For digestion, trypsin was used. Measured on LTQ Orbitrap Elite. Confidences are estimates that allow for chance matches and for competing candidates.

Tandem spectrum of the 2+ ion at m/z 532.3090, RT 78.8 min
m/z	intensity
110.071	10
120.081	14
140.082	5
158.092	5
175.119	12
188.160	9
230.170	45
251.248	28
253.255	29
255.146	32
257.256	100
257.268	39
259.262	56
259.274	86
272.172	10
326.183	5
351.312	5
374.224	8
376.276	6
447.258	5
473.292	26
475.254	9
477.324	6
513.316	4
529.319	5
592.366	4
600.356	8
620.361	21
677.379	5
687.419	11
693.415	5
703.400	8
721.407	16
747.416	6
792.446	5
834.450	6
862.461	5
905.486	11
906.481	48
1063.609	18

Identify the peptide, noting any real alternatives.
[+229.1629]-SGVFTAPR
Reliability: 99%
Other possibilities: none in contention

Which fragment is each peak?
ion	m/z
imm. F	120.081
y1-NH3	158.092
y1	175.119
intact tag	230.170
y2-NH3	255.146
y2	272.172
y3-NH3	326.183
b2	374.224
b3	473.292
a4	592.366
b4	620.361
a5	693.415
b5-H2O	703.400
b5	721.407
y7	747.416
b6	792.446
Further peaks fit a co-eluting peptide: [+229.1629]-EAVAVVSGHPQIR (3+), giving y4 513.316, b3 529.319, b4 600.356, y10 1063.609